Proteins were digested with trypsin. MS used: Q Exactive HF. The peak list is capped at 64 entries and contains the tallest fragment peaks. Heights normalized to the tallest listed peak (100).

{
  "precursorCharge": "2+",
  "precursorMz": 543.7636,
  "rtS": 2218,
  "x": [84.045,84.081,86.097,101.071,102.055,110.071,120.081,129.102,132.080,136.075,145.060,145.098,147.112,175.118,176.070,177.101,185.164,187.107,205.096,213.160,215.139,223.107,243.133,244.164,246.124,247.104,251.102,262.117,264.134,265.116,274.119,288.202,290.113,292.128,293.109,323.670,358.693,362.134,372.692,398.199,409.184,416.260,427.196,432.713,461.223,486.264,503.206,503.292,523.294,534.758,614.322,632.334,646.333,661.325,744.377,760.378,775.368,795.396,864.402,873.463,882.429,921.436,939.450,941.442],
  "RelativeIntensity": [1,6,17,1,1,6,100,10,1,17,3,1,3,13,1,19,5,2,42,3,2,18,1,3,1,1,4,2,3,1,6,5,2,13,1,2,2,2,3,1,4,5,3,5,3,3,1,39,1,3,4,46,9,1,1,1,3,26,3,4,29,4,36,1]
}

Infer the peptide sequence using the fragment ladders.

The neutral mass of the precursor (m/z 543.7636, 2+) is 1085.513 Da.

y series, C-terminal residue first, counted from water plus a proton (19.018):
y1 175.118: +156.100 = R
y2 288.202: +113.084 = L/I
y3 416.260: +128.058 = Q
y4 503.292: +87.032 = S
y5 632.334: +129.042 = E
y6 795.396: +163.062 = Y
y7 882.429: +87.033 = S
y8 939.450: +57.021 = G
Step from the last y ion to MH+: 147.07 = F

b ions read from the N-terminal end; the starting point is a proton (1.007):
b2 205.096: +204.089 = a mass that would fit F + G
b3 292.128: +87.032 = S

The peptide matched here is FGSYESQLR; its mass is calculated as 1085.514 Da. These steps cannot tell L from I.

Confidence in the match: 99%
Explained peaks:
imm. E-H2O: 84.045
imm. L/I: 86.097
imm. Q: 101.071
imm. E: 102.055
imm. F: 120.081
imm. Y: 136.075
int(GS): 145.060
y1: 175.118
a2: 177.101
b2: 205.096
int(SY-CO): 223.107
int(SY): 251.102
a3: 264.134
b3-H2O: 274.119
y2: 288.202
b3: 292.128
y6²⁺: 398.199
y3: 416.260
y7-H2O²⁺: 432.713
y8-H2O²⁺: 461.223
y4-NH3: 486.264
y4: 503.292
prec-H2O²⁺: 534.758
y5-H2O: 614.322
y5: 632.334
y6: 795.396
y7: 882.429
y8-H2O: 921.436
y8: 939.450